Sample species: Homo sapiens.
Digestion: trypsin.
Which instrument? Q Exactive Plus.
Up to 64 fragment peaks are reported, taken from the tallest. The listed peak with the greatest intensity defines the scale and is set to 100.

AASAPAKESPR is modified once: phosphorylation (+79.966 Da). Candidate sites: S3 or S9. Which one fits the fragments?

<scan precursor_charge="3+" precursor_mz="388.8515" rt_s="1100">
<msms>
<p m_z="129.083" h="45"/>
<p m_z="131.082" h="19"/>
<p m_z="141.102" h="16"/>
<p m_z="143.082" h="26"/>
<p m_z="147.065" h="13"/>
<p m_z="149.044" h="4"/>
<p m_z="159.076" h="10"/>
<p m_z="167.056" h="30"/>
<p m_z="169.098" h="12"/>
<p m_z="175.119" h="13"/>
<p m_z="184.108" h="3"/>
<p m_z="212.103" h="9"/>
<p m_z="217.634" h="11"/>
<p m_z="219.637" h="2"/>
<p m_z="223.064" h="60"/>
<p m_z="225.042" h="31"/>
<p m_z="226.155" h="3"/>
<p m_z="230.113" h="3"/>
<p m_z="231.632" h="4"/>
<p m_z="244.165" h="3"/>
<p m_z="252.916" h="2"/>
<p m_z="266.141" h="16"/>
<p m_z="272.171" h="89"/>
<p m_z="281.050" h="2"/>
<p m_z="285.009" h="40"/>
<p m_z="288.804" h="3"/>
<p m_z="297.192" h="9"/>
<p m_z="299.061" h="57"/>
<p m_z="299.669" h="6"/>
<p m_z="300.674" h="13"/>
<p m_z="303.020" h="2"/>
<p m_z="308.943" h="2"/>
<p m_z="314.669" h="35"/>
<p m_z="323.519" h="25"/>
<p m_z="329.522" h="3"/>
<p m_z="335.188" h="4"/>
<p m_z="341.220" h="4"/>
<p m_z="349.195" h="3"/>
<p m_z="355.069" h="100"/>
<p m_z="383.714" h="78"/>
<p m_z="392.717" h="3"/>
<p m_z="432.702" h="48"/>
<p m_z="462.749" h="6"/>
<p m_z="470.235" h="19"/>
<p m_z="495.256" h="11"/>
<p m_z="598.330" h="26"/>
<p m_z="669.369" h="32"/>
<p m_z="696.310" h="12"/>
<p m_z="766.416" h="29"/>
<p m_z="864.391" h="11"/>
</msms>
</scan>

The modification must be on S9, not on S3, to fit y7^2 at 432.702, y5 at 696.310 and y7 at 864.391. The site is S9, that is, AASAPAKES(+79.97)PR.

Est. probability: 0.99
Annotated peaks:
131.082	int AS-CO
141.102	int AP-CO
143.082	b2
159.076	int AS
169.098	int AP
175.119	y1
212.103	b3-H2O
230.113	b3
272.171	y2
297.192	int PAK
299.669	y5-H3PO4^2
335.188	y6-H3PO4^2
383.714	y7-H3PO4^2
432.702	y7^2
462.749	y9-H3PO4^2
470.235	y4-H3PO4
598.330	y5-H3PO4
669.369	y6-H3PO4
696.310	y5
766.416	y7-H3PO4
864.391	y7